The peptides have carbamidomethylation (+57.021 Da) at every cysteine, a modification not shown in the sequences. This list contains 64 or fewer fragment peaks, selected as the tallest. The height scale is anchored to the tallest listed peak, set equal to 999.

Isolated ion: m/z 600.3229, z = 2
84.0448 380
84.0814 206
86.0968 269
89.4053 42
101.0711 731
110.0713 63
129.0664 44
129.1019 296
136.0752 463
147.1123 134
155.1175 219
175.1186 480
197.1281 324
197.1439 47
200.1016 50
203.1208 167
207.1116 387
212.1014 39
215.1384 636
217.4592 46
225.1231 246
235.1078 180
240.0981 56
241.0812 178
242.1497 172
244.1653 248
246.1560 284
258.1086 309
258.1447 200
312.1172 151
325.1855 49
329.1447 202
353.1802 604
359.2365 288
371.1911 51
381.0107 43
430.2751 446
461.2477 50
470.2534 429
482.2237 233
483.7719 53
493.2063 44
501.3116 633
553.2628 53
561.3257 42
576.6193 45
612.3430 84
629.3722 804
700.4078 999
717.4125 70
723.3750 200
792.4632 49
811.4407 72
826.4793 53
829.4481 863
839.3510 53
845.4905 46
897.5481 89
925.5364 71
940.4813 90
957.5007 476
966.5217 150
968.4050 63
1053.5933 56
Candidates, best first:
  ELQEAQAALAR (prob. 99%)
PTMs: none
Monoisotopic mass: 1198.6306 Da
Backbone bonds with an ion: 9 of 10
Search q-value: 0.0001
From protein: SAC3/GANP family protein (TGGT1_250830, S7V0I3)
Measured neutral mass: 1198.631 Da
Peak annotations:
84.0448  immonium E-H2O
86.0968  immonium L/I
101.0711  immonium Q
175.1186  y1
200.1016  internal AQ
215.1384  a2
225.1231  b2-H2O
240.0981  internal QE-H2O
242.1497  internal LQ
246.1560  y2
258.1086  internal QE
329.1447  internal QEA
353.1802  b3-H2O
359.2365  y3
371.1911  b3
430.2751  y4
470.2534  y9-H2O++
482.2237  b4-H2O
501.3116  y5
553.2628  b5-H2O
612.3430  y6-NH3
629.3722  y6
700.4078  y7
811.4407  y8-H2O
829.4481  y8
940.4813  y9-NH3
957.5007  y9

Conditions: Sample origin: Toxoplasma gondii GT1. Digested with trypsin. The peptides were measured on Q Exactive Plus.